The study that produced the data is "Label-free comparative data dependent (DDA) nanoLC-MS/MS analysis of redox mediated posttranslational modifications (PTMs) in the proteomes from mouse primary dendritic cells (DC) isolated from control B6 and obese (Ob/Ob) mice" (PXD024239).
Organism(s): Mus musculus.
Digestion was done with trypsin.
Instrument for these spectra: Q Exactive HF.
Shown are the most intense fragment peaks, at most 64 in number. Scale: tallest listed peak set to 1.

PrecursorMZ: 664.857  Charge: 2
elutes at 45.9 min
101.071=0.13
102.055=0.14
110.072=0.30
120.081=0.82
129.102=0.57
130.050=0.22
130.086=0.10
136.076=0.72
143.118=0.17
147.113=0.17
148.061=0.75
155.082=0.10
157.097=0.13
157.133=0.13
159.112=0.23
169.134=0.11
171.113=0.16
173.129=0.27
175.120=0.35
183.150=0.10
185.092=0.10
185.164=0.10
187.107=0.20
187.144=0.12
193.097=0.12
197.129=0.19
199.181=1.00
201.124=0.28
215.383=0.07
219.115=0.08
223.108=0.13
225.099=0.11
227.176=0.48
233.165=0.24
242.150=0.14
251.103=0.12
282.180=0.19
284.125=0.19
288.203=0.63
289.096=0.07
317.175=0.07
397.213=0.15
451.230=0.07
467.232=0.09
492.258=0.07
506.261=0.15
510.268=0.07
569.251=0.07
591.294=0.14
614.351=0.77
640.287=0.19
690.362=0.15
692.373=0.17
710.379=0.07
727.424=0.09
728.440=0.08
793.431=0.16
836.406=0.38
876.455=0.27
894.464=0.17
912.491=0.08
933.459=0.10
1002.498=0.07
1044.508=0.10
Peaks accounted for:
- 148.061: y1
- 187.107: b2
- 510.268: b5
- 710.379: b7
- 912.491: b9
- 130.050: y1-H2O
- 492.258: b5-H2O
- 692.373: b7-H2O
- 793.431: b8-H2O
- 397.213: b8-H2O²⁺
- 894.464: b9-H2O
- 159.112: a2
- 102.055: immonium E
- 110.072: immonium H
Suggested sequence: SVVSHSLTTLGVE 80%
Precursor neutral mass: 1327.699 Da